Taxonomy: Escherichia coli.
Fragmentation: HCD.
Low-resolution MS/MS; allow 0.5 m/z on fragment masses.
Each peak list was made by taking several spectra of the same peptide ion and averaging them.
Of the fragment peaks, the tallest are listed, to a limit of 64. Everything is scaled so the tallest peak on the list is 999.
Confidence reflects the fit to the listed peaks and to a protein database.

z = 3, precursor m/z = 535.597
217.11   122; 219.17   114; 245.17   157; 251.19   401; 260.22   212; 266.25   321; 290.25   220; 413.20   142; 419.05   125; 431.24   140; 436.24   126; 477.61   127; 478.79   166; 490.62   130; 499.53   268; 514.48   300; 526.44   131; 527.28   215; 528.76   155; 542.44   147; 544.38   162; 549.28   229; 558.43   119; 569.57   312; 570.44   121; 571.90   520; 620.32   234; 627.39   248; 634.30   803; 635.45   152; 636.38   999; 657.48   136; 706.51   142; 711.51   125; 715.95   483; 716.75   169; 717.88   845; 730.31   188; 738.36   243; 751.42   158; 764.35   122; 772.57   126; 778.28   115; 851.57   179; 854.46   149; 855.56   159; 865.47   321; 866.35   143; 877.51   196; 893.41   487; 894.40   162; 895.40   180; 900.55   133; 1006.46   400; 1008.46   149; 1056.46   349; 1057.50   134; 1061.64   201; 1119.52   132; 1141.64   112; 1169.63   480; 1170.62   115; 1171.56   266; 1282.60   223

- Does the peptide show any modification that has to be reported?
  Yes, this peptide has carbamidomethylation on C13.

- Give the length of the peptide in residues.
  A total of 15 residues.

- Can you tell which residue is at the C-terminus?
  K = lysine.

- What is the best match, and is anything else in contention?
  SSAANIPVNMALC[+57.0215]EK
Match confidence: almost certain

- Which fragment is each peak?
  b5-H2O (413.20), b5 (431.24), y3 (436.24), b6-NH3 (527.28), b11++ (528.76), b6 (544.38), y4 (549.28), y5 (620.32), y13++ (715.95), b14++ (730.31), y6 (751.42), b9 (854.46), y7 (865.47), y7 isotope (866.35), b11 (1056.46), b11 isotope (1057.50), y9 (1061.64), b12 (1169.63), b12 isotope (1170.62)

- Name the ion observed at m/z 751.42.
  Ion y6 is the peak at m/z 751.42: the last 6 residues (MALCEK), charge 1+.